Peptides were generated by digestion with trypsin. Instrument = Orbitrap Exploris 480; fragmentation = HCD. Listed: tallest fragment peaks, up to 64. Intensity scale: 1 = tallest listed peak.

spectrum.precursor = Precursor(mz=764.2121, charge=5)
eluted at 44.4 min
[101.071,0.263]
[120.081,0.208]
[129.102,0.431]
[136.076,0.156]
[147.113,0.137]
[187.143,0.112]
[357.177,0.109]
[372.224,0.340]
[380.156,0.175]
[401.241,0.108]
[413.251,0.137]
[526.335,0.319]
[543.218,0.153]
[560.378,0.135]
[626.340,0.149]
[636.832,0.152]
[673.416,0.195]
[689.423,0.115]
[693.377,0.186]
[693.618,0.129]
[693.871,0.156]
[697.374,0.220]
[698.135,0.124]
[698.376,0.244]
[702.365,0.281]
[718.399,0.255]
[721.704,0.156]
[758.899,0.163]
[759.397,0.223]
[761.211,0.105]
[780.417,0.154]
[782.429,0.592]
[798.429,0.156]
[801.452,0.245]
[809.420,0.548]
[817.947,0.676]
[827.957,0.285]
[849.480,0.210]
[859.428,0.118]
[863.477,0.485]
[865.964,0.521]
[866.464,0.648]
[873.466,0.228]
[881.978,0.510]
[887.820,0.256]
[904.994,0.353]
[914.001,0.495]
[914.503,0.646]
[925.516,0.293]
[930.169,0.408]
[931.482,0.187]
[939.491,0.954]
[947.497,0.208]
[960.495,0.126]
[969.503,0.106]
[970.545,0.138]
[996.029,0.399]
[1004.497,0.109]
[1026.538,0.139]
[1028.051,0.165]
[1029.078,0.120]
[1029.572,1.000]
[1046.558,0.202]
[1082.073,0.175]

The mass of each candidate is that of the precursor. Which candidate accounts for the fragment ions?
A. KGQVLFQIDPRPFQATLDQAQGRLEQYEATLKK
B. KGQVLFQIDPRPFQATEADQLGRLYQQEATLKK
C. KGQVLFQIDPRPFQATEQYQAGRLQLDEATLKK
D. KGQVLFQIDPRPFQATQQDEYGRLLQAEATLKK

Candidate A. The counts of b and y ions that match are 20 for A, 17 for B, 17 for C and 18 for D.

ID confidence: very high, 99%
Marked peaks:
Q immonium	101.071
F immonium	120.081
y1-H2O+	129.102
Y immonium	136.076
y1+	147.113
int. QID	357.177
b4+	413.251
b5+	526.335
y5+	560.378
int. PRPFQ	626.340
y6+	689.423
int. PRPFQA	697.374
y12++	718.399
y13++	782.429
y14++	817.947
b14++	827.957
b15++	863.477
y15-NH3++	873.466
y15++	881.978
b16-H2O++	904.994
b16++	914.001
b16++ iso1	914.503
y24+++	930.169
y16++	939.491
b17++	970.545
y17++	996.029
b18++	1028.051
b9+	1029.572
y18++	1046.558
y19++	1082.073